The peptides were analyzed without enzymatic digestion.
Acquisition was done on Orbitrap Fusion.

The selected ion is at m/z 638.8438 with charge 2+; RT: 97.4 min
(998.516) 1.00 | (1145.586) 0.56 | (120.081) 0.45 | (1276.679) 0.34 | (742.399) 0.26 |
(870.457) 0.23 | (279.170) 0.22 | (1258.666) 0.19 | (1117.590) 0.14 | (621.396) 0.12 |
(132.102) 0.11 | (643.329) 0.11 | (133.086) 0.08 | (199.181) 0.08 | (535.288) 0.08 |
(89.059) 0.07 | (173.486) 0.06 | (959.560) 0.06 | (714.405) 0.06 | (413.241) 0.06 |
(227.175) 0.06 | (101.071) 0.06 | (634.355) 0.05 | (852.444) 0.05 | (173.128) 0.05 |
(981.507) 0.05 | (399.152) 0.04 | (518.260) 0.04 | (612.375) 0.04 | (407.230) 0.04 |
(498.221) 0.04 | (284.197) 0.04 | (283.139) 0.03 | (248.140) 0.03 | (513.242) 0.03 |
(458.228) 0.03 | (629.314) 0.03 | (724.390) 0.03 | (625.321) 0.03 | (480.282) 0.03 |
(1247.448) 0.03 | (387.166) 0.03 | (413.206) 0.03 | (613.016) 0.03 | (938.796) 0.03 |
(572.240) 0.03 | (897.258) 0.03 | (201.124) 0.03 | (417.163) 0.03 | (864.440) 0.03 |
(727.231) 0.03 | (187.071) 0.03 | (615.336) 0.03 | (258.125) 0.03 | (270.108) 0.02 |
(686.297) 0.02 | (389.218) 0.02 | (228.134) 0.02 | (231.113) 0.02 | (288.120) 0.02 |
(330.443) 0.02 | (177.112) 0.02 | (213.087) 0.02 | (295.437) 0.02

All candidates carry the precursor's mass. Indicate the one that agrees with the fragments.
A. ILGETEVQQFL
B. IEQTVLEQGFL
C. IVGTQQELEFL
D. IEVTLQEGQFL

A, that is, ILGETEVQQFL.

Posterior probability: 0.99
Matched peaks:
- b9, 998.516
- b10, 1145.586
- immonium F, 120.081
- p, 1276.679
- b7, 742.399
- b8, 870.457
- y2, 279.170
- a10, 1117.590
- y1, 132.102
- b6, 643.329
- a2, 199.181
- y4, 535.288
- a7, 714.405
- b4, 413.241
- b2, 227.175
- immonium Q, 101.071
- y5, 634.355
- b8-H2O, 852.444
- y4-NH3, 518.260
- y3, 407.230
- b3, 284.197
- b7-H2O, 724.390
- b6-H2O, 625.321
- int(GETE), 417.163
- y7, 864.440
- int(GE), 187.071
- a6, 615.336
- int(GET-H2O), 270.108
- y3-H2O, 389.218
- int(VQ), 228.134
- int(GET), 288.120